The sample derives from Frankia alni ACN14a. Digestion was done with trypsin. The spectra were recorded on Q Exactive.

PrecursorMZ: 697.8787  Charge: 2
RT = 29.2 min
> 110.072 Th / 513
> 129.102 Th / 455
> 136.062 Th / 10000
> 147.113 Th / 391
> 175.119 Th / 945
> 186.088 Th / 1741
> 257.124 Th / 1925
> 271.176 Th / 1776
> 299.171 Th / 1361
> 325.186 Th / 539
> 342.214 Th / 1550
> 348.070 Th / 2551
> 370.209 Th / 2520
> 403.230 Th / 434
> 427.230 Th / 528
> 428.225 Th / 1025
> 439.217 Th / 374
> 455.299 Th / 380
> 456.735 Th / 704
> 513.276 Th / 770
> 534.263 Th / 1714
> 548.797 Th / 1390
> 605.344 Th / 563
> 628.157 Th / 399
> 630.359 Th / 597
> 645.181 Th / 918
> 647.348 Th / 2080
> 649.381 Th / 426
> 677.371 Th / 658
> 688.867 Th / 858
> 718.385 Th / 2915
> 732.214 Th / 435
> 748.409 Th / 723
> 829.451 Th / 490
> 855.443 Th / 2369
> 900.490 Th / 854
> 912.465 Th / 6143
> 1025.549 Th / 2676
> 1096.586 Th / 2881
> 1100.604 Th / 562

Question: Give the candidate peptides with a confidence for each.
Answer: GGAIALGHALGGSGTR - 99%

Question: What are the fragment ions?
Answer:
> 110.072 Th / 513 [imm(H)]
> 129.102 Th / 455 [?]
> 136.062 Th / 10000 [?]
> 147.113 Th / 391 [?]
> 175.119 Th / 945 [y1+]
> 186.088 Th / 1741 [b3+]
> 257.124 Th / 1925 [?]
> 271.176 Th / 1776 [a4+]
> 299.171 Th / 1361 [b4+]
> 325.186 Th / 539 [?]
> 342.214 Th / 1550 [a5+]
> 348.070 Th / 2551 [?]
> 370.209 Th / 2520 [b5+]
> 403.230 Th / 434 [?]
> 427.230 Th / 528 [?]
> 428.225 Th / 1025 [y9++]
> 439.217 Th / 374 [?]
> 455.299 Th / 380 [?]
> 456.735 Th / 704 [y10++]
> 513.276 Th / 770 [y11++]
> 534.263 Th / 1714 [y6+]
> 548.797 Th / 1390 [y12++]
> 605.344 Th / 563 [y13++]
> 628.157 Th / 399 [?]
> 630.359 Th / 597 [?]
> 645.181 Th / 918 [?]
> 647.348 Th / 2080 [y7+]
> 649.381 Th / 426 [a8+]
> 677.371 Th / 658 [b8+]
> 688.867 Th / 858 [precursor-H2O++]
> 718.385 Th / 2915 [y8+]
> 732.214 Th / 435 [?]
> 748.409 Th / 723 [b9+]
> 829.451 Th / 490 [?]
> 855.443 Th / 2369 [y9+]
> 900.490 Th / 854 [?]
> 912.465 Th / 6143 [y10+]
> 1025.549 Th / 2676 [y11+]
> 1096.586 Th / 2881 [y12+]
> 1100.604 Th / 562 [?]

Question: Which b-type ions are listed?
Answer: b3, b4, b5, b8 and b9.

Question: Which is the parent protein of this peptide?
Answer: 3-ketoacyl-CoA thiolase (Thiolase I, acetyl-CoA transferase) (fadA, Q0RG14), residues 346 to 361.

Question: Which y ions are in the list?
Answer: y1, y6, y7, y8, y9, y10, y11, y12 and y13.